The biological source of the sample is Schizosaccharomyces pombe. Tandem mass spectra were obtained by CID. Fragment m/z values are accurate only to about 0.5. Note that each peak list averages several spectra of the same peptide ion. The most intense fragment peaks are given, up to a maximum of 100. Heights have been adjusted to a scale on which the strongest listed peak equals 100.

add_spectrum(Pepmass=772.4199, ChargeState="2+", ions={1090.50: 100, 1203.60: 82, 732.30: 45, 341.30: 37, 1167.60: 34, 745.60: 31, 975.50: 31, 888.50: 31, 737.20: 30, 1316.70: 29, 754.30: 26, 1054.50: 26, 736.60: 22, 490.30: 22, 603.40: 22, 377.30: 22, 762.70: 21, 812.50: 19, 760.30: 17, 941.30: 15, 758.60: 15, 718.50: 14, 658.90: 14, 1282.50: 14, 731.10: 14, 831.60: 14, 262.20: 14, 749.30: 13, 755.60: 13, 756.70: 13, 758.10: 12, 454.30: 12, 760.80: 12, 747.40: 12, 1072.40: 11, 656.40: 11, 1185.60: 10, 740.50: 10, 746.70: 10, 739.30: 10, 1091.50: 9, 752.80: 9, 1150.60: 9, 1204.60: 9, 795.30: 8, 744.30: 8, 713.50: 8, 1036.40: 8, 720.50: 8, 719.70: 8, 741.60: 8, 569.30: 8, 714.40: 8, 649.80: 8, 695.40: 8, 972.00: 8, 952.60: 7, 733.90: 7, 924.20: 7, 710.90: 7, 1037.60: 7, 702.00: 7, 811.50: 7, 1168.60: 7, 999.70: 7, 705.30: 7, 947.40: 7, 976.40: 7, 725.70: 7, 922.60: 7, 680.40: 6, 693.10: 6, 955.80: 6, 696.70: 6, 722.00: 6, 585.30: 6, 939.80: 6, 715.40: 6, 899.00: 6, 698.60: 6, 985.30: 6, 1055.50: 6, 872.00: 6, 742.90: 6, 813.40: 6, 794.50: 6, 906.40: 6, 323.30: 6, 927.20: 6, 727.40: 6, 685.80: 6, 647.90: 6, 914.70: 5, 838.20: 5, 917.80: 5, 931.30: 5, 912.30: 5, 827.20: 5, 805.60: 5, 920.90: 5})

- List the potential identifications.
  NLLIDSGVEILDSR
Est. probability: 99%

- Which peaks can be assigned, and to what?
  {"262.20": "y2", "323.30": "b3-H2O", "341.30": "b3", "377.30": "y3", "454.30": "b4", "490.30": "y4", "569.30": "b5", "585.30": "y5-H2O", "603.40": "y5", "656.40": "b6", "658.90": "y12++", "695.40": "b7-H2O", "713.50": "b7", "732.30": "y6", "794.50": "b8-H2O", "795.30": "b8-NH3", "812.50": "b8", "831.60": "y7", "888.50": "y8", "941.30": "b9", "975.50": "y9", "976.40": "y9 M+1", "1054.50": "b10", "1055.50": "b10 M+1", "1090.50": "y10", "1091.50": "y10 M+1", "1150.60": "b11-NH3", "1167.60": "b11", "1168.60": "b11 M+1", "1185.60": "y11-H2O", "1203.60": "y11", "1204.60": "y11 M+1", "1282.50": "b12", "1316.70": "y12"}

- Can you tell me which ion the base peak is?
  Assignment for m/z 1090.50: y10, i.e. the last 10 residues (DSGVEILDSR), charge 1+.

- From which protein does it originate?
  Protein bfr2 (bfr2, Q9US05), residues 225 to 238.

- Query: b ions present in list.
  b3, b4, b5, b6, b7, b8, b9, b10, b11 and b12.